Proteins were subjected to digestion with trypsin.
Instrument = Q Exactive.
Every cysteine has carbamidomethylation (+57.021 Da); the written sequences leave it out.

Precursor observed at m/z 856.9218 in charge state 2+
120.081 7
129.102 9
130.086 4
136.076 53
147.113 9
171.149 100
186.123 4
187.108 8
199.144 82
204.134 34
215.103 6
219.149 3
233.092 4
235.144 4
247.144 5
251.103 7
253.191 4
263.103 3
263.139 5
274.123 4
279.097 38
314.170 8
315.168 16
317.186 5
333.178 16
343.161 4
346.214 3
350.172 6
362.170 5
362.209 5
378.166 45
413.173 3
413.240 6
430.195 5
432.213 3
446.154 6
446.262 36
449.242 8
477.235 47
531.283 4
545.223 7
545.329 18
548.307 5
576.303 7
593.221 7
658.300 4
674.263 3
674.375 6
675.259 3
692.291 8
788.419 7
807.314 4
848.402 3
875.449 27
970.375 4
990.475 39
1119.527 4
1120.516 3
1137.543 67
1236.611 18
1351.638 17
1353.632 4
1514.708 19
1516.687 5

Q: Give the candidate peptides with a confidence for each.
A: VVYDVFDSNEVLEGK (99%)

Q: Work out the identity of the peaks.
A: 120.08 imm(F), 129.10 y(1)-H2O, 130.09 y(1)-NH3, 136.08 imm(Y), 147.11 y(1), 171.15 a(2), 186.12 y(2)-H2O, 187.11 y(2)-NH3, 199.14 b(2), 204.13 y(2), 215.10 internal-DV, 219.15 internal-VF-CO, 235.14 internal-VY-CO, 247.14 internal-VF, 251.10 internal-YD-CO, 263.10 internal-FD, 263.14 internal-VY, 279.10 internal-YD, 315.17 y(3)-H2O, 333.18 y(3), 343.16 internal-NEV, 362.17 internal-DVF, 362.21 b(3), 378.17 internal-VYD, 430.20 internal-SNEV, 446.15 internal-DSNE, 446.26 y(4), 449.24 a(4), 477.24 b(4), 545.33 y(5), 548.31 a(5), 576.30 b(5), 674.38 y(6), 788.42 y(7), 848.40 prec-NH3++, 875.45 y(8), 990.48 y(9), 1119.53 y(10)-H2O, 1120.52 y(10)-NH3, 1137.54 y(10), 1236.61 y(11), 1351.64 y(12), 1514.71 y(13)

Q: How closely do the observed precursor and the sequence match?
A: The theoretical value, m/z 856.9225, yields a relative error of -0.8 ppm.

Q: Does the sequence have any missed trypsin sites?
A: There are none.

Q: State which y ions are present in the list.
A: y1, y2, y3, y4, y5, y6, y7, y8, y9, y10, y11, y12 and y13.

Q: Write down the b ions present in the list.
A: b2, b3, b4 and b5.